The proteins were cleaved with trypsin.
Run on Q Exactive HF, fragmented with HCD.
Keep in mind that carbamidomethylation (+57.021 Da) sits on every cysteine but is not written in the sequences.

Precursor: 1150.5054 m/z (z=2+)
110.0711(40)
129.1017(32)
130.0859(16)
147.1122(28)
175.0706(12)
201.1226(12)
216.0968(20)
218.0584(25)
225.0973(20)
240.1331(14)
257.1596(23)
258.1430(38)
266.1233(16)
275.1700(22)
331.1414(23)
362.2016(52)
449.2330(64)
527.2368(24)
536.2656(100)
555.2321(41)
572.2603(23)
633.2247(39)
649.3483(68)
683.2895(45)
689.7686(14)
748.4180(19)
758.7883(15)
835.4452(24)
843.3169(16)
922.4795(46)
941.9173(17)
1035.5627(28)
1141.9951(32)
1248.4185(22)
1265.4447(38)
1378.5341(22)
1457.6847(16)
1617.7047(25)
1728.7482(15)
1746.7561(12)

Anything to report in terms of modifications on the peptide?
No, none to report.

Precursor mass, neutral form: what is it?
2298.996 Da = 2 × (m/z − 1.00728).

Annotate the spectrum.
110.0711 is imm(H); 129.1017 is y1-H2O; 130.0859 is y1-NH3; 147.1122 is y1; 175.0706 is int(SS); 201.1226 is int(LS); 216.0968 is int(SQ); 218.0584 is b2; 225.0973 is int(SH); 257.1596 is y2-H2O; 258.1430 is y2-NH3; 266.1233 is int(HQ); 275.1700 is y2; 331.1414 is b3; 362.2016 is y3; 449.2330 is y4; 527.2368 is a5; 536.2656 is y5; 555.2321 is b5; 633.2247 is b10++; 649.3483 is y6; 683.2895 is b6; 689.7686 is b11++; 748.4180 is y7; 835.4452 is y8; 843.3169 is b7; 922.4795 is y9; 941.9173 is y16++; 1035.5627 is y10; 1141.9951 is p-NH3++; 1248.4185 is b10-NH3; 1265.4447 is b10; 1378.5341 is b11; 1457.6847 is y13; 1617.7047 is y14; 1728.7482 is y15-NH3

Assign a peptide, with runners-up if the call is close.
CGLSHQCCFDISSVLSSSQK
ID confidence: firm

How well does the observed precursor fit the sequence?
The calculated value is m/z 1150.5088, and the resulting error is -3.0 ppm.

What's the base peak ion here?
The peak at m/z 536.2656 is y5: the last 5 residues (SSSQK), charge 1+.